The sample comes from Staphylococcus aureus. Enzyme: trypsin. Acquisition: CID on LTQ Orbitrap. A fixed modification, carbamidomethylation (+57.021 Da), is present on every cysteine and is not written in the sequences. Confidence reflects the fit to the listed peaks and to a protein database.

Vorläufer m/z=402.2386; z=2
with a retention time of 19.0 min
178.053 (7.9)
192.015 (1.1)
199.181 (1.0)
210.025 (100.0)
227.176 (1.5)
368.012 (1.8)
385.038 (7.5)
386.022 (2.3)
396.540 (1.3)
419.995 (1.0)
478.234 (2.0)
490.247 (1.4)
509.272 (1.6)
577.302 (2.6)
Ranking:
1. LLVPSM[Oxidation]K (highly likely, 90%)
Modified residues: oxidation on M6 | Theoretical neutral mass: 802.4623 Da | Bonds covered: 2 of 6 | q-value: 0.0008 | Protein's organism: Staphylococcus aureus | Neutral mass: 802.463 Da | Order not shown by the fragments: P4-K7
Peak identities: [(478.23, "y4"), (577.30, "y5"), (227.18, "b2"), (199.18, "a2")]